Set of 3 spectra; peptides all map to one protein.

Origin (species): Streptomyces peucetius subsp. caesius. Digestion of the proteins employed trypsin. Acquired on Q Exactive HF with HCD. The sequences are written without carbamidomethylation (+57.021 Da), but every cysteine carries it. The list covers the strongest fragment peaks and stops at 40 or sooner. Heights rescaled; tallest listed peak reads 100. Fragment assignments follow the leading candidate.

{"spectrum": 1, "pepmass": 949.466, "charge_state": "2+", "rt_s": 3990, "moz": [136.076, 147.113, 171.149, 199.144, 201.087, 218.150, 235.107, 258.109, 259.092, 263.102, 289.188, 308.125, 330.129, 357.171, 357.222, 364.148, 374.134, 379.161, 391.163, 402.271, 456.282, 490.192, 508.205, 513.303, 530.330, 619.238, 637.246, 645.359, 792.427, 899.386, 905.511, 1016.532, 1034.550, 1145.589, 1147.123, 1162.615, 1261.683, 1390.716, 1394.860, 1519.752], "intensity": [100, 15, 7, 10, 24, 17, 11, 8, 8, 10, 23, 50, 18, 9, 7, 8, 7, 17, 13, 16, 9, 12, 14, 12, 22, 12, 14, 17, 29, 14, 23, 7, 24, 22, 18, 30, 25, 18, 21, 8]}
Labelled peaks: y1 +K (147.113); y2 +A (218.150); y3 +A (289.188); y4 +L (402.271); y5 +Q (530.330); y6 +D (645.359); y7 +F (792.427); y8 +L (905.511); y9 +E (1034.550); y10 +Q (1162.615); y11 +V (1261.683); y12 +E (1390.716); y13 +E (1519.752); b3 +SGY (308.125); b4 +A (379.161); b5 +E (508.205); b6 +E (637.246); y5-NH3 (513.303); y9-H2O (1016.532); y10-NH3 (1145.589); b5-H2O (490.192); b6-H2O (619.238); internal-AE (201.087); internal-YA (235.107); internal-QE (258.109); internal-EE (259.092); internal-FD (263.102); internal-AEE (330.129); internal-YAE (364.148); internal-FDQ (391.163); imm. Y (136.076)
Candidates, best first:
1) SGYAEEVQELFDQLAAK, 0.99

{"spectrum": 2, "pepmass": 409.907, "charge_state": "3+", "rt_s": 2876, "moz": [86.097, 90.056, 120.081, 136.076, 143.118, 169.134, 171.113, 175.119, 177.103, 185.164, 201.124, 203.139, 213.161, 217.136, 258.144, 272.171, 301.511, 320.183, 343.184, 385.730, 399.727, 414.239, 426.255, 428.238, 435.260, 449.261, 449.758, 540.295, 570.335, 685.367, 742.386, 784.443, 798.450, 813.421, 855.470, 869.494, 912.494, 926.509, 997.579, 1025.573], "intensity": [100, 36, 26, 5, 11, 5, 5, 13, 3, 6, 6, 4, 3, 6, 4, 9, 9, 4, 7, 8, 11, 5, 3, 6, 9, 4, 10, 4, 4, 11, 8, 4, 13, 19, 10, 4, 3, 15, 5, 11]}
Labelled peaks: y1 +A (90.056); y2 +L (203.139); b5 (570.335); b6 +D (685.367); b6²⁺ (343.184); b7 +L (798.450); b7²⁺ (399.727); b8²⁺ +V (449.261); b10 +AG (1025.573); a10 (997.579); internal-VA-CO (143.118); internal-VA (171.113); internal-LV-CO (185.164); internal-LV (213.161); imm. L/I (86.097)
Candidates, best first:
1) RKDVADLVAGLA, 0.99

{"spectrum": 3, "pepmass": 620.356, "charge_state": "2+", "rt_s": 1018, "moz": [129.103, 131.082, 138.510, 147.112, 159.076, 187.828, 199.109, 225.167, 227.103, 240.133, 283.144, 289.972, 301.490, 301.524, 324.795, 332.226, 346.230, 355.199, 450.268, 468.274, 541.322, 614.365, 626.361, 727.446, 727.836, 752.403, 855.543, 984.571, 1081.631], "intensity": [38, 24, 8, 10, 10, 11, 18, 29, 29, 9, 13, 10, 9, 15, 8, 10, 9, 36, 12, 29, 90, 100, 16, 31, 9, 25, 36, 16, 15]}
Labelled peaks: y1 +K (147.112); y3 +GK (332.226); y6 +PNA (614.365); y7 +I (727.446); y8 +K (855.543); y9 +E (984.571); y10 +P (1081.631); y10²⁺ (541.322); b2 +SA (159.076); b6 (626.361); y1-H2O (129.103); a2 (131.082); internal-PE-CO (199.109); internal-PE (227.103); internal-PEK (355.199)
Candidates, best first:
1) SAPEKIPNAGKK, 0.99

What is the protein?
Coproheme decarboxylase (chdC, A0ABY6IDR7).

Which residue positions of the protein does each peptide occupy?
SAPEKIPNAGKK (2-13), SGYAEEVQELFDQLAAK (40-56), RKDVADLVAGLA (226-237).

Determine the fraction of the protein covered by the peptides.
41 of 237 residues (17%).